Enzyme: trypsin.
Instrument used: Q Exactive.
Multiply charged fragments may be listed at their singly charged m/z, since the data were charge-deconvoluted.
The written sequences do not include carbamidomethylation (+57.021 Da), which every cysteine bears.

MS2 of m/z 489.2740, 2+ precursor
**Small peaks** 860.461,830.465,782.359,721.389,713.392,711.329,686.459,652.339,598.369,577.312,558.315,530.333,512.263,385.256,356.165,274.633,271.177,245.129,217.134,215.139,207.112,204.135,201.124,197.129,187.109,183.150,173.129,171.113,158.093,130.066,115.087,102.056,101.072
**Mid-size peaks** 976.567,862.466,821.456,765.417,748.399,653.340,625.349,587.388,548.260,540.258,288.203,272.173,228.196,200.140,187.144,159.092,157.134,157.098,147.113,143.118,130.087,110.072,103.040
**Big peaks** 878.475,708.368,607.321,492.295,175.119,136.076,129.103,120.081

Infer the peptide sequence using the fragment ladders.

Neutral mass 976.533 Da (precursor m/z 489.2740, 2+).

The y-ion series, read from the C-terminus, with a start of 19.018 (water plus a proton):
y1 175.119: +156.101 = R
y2 288.203: +113.084 = L/I
y4 492.295: +204.092 = possibly F + G (order not shown)
y5 607.321: +115.026 = D
y6 708.368: +101.047 = T
y7 821.456: +113.088 = L/I
y8 878.475: +57.019 = G
Whole peptide (MH+) minus the last y ion: 99.07 = V

Sequence with mass gaps: VGLTD[204.092]LR. Each L may be isoleucine.

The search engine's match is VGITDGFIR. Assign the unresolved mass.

The gap of 204.092 is GF, calculated 204.090.
Peptide mass: 976.534 Da (calculated).

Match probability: 99%
Fragment assignments:
ion	m/z
immonium F	120.08
a2	129.10
internal GI-CO	143.12
b2	157.10
y1-NH3	158.09
internal GI	171.11
y1	175.12
internal IT-CO	187.14
internal IT-H2O	197.13
internal IT	215.14
y2-NH3	271.18
y2	288.20
y4	492.30
y5	607.32
y6	708.37
y7	821.46
y8-H2O	860.46
y8	878.48